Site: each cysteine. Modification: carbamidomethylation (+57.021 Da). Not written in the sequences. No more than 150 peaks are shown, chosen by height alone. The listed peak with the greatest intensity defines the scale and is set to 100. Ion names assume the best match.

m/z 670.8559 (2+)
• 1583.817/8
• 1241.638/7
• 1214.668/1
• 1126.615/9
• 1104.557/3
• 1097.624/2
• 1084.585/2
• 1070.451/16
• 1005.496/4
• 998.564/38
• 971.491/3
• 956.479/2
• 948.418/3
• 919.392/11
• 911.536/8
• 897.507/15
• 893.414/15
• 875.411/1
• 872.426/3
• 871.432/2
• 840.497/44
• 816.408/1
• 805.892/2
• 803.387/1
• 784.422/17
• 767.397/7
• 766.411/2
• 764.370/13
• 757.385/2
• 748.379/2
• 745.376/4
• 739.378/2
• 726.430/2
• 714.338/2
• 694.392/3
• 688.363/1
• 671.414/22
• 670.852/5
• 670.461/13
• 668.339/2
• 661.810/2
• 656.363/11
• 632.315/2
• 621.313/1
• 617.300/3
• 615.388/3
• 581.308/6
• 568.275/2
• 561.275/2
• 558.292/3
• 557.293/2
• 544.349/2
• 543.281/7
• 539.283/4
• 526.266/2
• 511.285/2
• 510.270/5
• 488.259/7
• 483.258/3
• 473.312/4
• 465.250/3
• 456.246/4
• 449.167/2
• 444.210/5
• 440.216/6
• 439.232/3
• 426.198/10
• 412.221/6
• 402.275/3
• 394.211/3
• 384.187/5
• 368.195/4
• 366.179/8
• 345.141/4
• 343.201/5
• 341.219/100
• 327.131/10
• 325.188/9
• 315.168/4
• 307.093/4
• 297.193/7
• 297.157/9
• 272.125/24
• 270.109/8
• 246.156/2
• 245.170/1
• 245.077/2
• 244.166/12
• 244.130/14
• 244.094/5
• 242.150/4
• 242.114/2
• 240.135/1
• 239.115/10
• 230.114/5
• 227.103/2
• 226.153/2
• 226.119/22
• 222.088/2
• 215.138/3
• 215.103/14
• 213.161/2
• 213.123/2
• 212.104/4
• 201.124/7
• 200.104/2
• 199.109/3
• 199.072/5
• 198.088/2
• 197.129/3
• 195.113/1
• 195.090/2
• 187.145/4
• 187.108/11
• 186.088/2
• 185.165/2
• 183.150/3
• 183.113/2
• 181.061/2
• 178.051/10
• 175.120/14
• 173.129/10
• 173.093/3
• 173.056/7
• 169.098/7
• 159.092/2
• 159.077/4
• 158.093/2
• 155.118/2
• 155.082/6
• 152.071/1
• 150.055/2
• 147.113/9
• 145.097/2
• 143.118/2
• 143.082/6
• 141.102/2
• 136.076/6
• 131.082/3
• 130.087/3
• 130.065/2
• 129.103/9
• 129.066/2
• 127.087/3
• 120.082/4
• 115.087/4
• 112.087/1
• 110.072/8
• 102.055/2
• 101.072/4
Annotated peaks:
- y3, 341.219
- y9, 998.564
- b3, 272.125
- y7, 784.422
- y8, 897.507
- b2, 215.103
- a3, 244.130
- y2, 244.166
- y6, 656.363
- a2, 187.108
- b5-H2O, 426.198
- internal LS-CO, 173.129
- y1, 147.113
- y1-H2O, 129.103
- y11, 1126.615
- internal TIQ-H2O, 325.188
- y12, 1241.638
- y7-NH3, 767.397
- y5, 543.281
- internal LS, 201.124
- internal DG, 173.056
- internal AT-H2O, 155.082
- internal GAT, 230.114
- internal DGA, 244.094
- internal TIQ, 343.201
- b5, 444.210
- imm. Q, 101.072
- internal IQ, 242.150
- b6-H2O, 539.283
- internal DGAT, 345.141
- y4, 456.246
- internal GAT-H2O, 212.104
- internal TI-CO, 187.145
- internal AT, 173.093
- y1-NH3, 130.087
- internal TI, 215.138
- internal TI-H2O, 197.129
- y7-H2O, 766.411
- internal AT-CO, 145.097
- internal LS-H2O, 183.113
- b6, 557.293
- internal GA, 129.066
- internal PP, 195.113
- y2 13C, 245.170
Proposed sequence: VDGATIQLSDPPK
Match confidence: 99%
Theoretical neutral mass: 1339.6983 Da; Source protein: UvrABC system protein A (uvrA4, A0ABY3Z8P0); Position in protein: 240-252; Taxon: Streptomyces rimosus; Observed mass: 1339.697 Da

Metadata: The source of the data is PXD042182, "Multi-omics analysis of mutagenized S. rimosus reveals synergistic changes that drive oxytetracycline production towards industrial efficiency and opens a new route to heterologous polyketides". Taxon: Streptomyces rimosus subsp. rimosus. The sample: material: cells. Digestion: trypsin. Source instrument: Q Exactive HF. The peak lists were processed by MaxQuant, which moves fragments of known charge to their 1+ m/z.